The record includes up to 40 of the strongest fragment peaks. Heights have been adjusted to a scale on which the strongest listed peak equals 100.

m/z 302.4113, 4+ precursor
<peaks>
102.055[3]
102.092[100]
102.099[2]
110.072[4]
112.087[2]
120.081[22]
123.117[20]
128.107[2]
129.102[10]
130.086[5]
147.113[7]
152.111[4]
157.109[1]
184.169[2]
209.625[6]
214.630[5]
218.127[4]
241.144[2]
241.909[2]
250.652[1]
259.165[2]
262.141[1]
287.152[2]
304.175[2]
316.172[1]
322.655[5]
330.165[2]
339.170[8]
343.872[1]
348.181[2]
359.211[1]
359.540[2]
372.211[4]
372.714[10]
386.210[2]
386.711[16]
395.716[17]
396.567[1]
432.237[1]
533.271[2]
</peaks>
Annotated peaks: immonium E (102.055) | immonium R-NH3 (112.087) | immonium F (120.081) | y1-H2O (129.102) | y1-NH3 (130.086) | y1 (147.113) | y2²⁺ (152.111) | y3²⁺ (209.625) | b2-NH3 (287.152) | b2 (304.175) | y5-H2O²⁺ (322.655) | b3 (432.237) | y4 (533.271)
Interpretation: FRQIEDDRK (confident)
Molecular formula: C51H83N17O17 | Theoretical neutral mass: 1205.6153 Da | Precursor error: +0.7 ppm | Intensity explained: 25% | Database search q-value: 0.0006

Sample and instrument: This one is from Mus musculus. Experimental condition: strain: C57BL/10J; extract: SDS lysate, MED FASP LysC and trypsin digest. Enzymatic digestion was performed using trypsin. Acquisition details: instrument Q Exactive HF, fragmentation HCD.